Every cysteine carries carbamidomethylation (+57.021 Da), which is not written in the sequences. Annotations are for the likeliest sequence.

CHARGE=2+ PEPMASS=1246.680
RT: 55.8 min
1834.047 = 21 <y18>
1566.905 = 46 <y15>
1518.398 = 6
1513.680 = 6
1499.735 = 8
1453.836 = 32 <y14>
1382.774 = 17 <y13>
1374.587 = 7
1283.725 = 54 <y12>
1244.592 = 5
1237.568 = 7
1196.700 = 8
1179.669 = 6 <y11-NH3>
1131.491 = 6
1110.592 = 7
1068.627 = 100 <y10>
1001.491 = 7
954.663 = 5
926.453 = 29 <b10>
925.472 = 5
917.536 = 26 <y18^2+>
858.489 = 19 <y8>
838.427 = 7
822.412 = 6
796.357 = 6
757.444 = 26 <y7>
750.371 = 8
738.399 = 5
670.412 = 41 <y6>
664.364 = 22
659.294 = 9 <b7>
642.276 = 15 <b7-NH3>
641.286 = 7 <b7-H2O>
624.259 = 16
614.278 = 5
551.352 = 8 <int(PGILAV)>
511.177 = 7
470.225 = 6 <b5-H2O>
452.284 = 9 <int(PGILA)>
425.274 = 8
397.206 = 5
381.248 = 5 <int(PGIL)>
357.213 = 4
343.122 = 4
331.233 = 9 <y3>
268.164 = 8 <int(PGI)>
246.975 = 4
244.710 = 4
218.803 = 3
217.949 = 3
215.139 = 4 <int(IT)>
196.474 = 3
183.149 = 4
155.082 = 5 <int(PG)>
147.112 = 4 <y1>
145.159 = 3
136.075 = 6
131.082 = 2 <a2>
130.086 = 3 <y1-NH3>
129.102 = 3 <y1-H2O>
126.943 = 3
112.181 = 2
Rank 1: SALSEGNPGILAVSQPITSPEILAK
Probability: 99%
PTMs: none
Formula: C110H186N28O37
Matched intensity: 71%
Protein's organism: Homo sapiens
Precursor neutral mass: 2491.345 Da

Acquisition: The sample derives from Homo sapiens. Dissociation method: HCD.